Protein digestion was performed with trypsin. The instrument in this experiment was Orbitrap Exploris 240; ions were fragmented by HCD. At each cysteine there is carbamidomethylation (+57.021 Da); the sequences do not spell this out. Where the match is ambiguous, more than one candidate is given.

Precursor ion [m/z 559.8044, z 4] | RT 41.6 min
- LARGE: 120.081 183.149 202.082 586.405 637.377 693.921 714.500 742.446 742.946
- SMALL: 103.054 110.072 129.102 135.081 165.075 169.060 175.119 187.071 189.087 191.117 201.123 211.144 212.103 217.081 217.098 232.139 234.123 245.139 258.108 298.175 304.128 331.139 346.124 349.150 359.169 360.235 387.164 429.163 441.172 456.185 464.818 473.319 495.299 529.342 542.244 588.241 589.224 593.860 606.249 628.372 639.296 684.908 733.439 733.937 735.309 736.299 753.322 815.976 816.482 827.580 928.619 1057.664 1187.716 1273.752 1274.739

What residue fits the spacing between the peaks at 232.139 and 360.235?
The distance between the peaks is 128.096, which fits the residue mass of lysine (K), 128.095.

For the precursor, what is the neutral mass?
Mass (neutral) 2235.188 Da, computed as (m/z − 1.00728) × 4.

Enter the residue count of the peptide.
20 residues in total.

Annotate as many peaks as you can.
175.12: y1 +R, 232.14: y2 +G, 360.24: y3 +K, 473.32: y4 +L, 586.41: y5 +L, 714.50: y6 +K, 827.58: y7 +I, 928.62: y8 +T, 464.82: y8(2+), 1057.66: y9 +E, 529.34: y9(2+), 593.86: y10(2+) +E, 1273.75: y11 +S, 637.38: y11(2+), 693.92: y12(2+) +I, 742.45: y13(2+) +P, 495.30: y13(3+), 815.98: y14(2+) +F, 187.07: b2 +EG, 258.11: b3 +A, 606.25: b6 +FSN, 753.32: b7 +F, 628.37: y11-18(2+), 684.91: y12-18(2+), 733.44: y13-18(2+), 733.94: y13-17(2+), 169.06: b2-18, 387.16: b4-18, 588.24: b6-18, 589.22: b6-17, 735.31: b7-18, 736.30: b7-17, 183.15: PI-28 internal, 189.09: SE-28 internal, 201.12: IS internal, 202.08: SN internal, 211.14: PI internal, 217.08: SE internal, 298.18: PIS internal, 331.14: FSN-18 internal, 346.12: SEE internal, 349.15: FSN internal, 359.17: NFP internal, 120.08: imm(F), 742.95: y13(2+)+i, 816.48: y14(2+)+i

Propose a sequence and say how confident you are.
1. EGAFSNFPISEETIKLLKGR | 0.99

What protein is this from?
ATP-dependent RNA helicase DDX50 (DDX50, Q9BQ39), residues 136 to 155 (not unique: other genes encoding it, 1).